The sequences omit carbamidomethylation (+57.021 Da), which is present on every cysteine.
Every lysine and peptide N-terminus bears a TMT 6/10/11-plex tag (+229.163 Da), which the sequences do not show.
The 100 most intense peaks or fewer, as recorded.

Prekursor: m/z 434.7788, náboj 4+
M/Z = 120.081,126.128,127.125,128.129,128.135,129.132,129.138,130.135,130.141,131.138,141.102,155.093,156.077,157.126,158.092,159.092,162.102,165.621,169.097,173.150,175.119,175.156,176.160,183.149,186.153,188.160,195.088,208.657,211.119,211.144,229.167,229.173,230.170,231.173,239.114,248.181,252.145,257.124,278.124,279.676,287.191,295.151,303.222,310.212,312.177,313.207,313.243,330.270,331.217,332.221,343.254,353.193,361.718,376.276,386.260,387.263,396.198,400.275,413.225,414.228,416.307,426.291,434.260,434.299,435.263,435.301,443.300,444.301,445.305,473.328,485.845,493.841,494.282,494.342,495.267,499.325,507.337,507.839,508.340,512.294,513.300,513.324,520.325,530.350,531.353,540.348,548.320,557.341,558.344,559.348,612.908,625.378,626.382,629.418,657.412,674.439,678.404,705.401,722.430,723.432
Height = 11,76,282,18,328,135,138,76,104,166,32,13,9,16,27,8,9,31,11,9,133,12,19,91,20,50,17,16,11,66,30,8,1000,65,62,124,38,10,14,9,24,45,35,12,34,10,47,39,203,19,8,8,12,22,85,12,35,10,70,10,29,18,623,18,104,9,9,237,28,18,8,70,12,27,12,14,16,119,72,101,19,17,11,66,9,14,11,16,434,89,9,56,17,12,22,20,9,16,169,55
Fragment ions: 175.119 -> y(1) +R | 312.177 -> y(2) +H | 413.225 -> y(3) +T | 512.294 -> y(4) +V | 625.378 -> y(5) +L | 722.430 -> y(6) +P | 361.718 -> y(6)(2+) | 540.348 -> y(7)(2+) +K | 331.217 -> b(1) +T | 444.301 -> b(2) +L | 558.344 -> b(3) +N | 657.412 -> b(4) +V | 507.839 -> b(5)(2+) +K | 612.908 -> b(7)(2+) +PL | 158.092 -> y(1)-17 | 295.151 -> y(2)-17 | 396.198 -> y(3)-17 | 494.282 -> y(4)-18 | 495.267 -> y(4)-17 | 705.401 -> y(6)-17 | 426.291 -> b(2)-18 | 499.325 -> b(5)-17(2+) | 303.222 -> a(1) | 416.307 -> a(2) | 530.350 -> a(3) | 629.418 -> a(4) | 183.149 -> internal-PL-28 | 211.119 -> internal-TH-28 | 211.144 -> internal-PL | 239.114 -> internal-TH | 310.212 -> internal-PLV | 548.320 -> internal-PLVTH | 230.170 -> intact tag | 126.128 -> reporter ion | 127.125 -> reporter ion | 128.129 -> reporter ion | 128.135 -> reporter ion | 129.132 -> reporter ion | 129.138 -> reporter ion | 130.135 -> reporter ion | 130.141 -> reporter ion | 131.138 -> reporter ion | 231.173 -> intact tag M+1 | 332.221 -> b(1) M+1 | 414.228 -> y(3) M+1 | 445.305 -> b(2) M+1 | 508.340 -> b(5)(2+) M+1 | 513.300 -> y(4) M+1 | 531.353 -> a(3) M+1 | 559.348 -> b(3) M+1 | 626.382 -> y(5) M+1 | 723.432 -> y(6) M+1
Proposed peptide: TLNVKPLVTHR (0.99)
Mods: only the fixed ones | Calculated mass: 1735.0874 Da | Intensity explained: 74% | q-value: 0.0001 | Source protein: Sorbitol dehydrogenase (Sord, Q64442) | Position in protein: 315-325 | Taxon: Mus musculus | Residues whose order the peaks leave open: none

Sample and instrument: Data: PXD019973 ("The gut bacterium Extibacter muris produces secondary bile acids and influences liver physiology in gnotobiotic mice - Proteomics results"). Organism: Mus musculus. The sample: material: liver. The digestion used trypsin. Measured on Q Exactive HF.